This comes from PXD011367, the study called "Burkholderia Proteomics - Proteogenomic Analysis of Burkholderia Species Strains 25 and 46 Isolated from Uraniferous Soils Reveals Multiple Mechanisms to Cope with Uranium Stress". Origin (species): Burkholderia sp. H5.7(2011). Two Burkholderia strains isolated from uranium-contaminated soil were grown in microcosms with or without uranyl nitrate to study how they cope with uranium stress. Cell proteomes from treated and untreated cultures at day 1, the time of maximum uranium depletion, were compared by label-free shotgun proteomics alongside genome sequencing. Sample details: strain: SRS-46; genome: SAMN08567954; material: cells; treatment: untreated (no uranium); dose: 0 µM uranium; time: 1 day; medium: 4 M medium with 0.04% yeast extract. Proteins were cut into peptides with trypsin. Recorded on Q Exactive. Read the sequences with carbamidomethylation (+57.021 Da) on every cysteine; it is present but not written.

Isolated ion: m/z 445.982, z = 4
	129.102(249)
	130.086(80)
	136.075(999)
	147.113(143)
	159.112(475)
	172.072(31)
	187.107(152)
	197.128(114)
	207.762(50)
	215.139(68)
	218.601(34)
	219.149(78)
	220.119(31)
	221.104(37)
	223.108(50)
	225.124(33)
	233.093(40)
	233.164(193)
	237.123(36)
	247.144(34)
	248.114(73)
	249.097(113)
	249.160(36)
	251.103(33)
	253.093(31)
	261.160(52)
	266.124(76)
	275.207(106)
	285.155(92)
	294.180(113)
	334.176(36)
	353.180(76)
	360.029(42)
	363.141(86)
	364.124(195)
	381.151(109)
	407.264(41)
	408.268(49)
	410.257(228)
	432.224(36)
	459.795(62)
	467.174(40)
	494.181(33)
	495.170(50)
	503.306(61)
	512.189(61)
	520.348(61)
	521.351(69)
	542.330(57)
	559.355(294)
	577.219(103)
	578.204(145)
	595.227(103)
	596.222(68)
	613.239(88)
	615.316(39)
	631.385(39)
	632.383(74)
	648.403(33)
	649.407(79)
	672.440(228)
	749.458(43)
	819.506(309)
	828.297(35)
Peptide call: QHDMTYSVFINGLKK [almost certain, 99%]
Mods: none; Molecular formula: C80H125N21O23S; Explained intensity: 76%; Bond coverage: 11 of 14; Precursor neutral mass: 1779.899 Da
Assigned peaks: 129.102 = y1-H2O, 130.086 = y1-NH3, 136.075 = imm(Y), 147.113 = y1, 159.112 = internal SV-CO, 172.072 = internal NG, 187.107 = internal SV, 219.149 = internal VF-CO, 223.108 = internal YS-CO, 233.093 = internal MT, 233.164 = internal FI-CO, 247.144 = internal VF, 248.114 = b2-H2O, 249.097 = b2-NH3, 251.103 = internal YS, 253.093 = internal HD, 261.160 = internal FI, 266.124 = b2, 275.207 = y2, 285.155 = internal ING, 334.176 = internal SVF, 363.141 = b3-H2O, 364.124 = b3-NH3, 381.151 = b3, 410.257 = y7++, 432.224 = internal FING, 459.795 = y8++, 494.181 = b4-H2O, 495.170 = b4-NH3, 503.306 = y9++, 512.189 = b4, 542.330 = y5-NH3, 559.355 = y5, 595.227 = b5-H2O, 613.239 = b5, 672.440 = y6, 819.506 = y7